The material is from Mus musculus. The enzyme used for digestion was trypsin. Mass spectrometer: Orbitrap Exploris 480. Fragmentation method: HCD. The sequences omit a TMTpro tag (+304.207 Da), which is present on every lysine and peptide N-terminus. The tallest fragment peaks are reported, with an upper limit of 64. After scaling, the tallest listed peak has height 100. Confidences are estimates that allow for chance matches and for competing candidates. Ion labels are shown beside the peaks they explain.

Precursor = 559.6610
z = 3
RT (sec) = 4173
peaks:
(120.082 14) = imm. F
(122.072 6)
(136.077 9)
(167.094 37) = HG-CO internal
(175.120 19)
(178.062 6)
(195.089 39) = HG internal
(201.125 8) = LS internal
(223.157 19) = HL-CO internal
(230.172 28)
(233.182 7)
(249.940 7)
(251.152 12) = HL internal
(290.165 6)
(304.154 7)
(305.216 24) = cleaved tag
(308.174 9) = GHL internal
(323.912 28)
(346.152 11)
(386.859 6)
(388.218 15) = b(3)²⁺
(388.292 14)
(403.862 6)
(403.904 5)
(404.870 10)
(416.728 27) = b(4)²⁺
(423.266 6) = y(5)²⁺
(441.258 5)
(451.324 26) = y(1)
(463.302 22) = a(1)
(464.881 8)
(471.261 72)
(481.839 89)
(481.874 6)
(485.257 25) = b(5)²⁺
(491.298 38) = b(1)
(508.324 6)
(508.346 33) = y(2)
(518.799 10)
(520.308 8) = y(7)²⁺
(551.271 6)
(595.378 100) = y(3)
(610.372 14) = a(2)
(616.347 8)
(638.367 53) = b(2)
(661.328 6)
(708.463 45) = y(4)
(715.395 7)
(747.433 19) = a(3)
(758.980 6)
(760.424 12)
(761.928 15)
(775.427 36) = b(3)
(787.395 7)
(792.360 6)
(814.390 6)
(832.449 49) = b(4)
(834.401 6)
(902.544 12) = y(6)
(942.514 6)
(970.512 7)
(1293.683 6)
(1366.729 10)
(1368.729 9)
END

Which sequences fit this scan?
1) WFHGHLSGK	confident, 99%

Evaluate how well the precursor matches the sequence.
Since the calculated m/z is 559.6554, the error works out to +10.0 ppm.

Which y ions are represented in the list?
y1, y2, y3, y4, y5, y6 and y7.

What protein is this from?
Tyrosine-protein phosphatase non-receptor type 11 (Ptpn11, P35235), residues 112 to 120.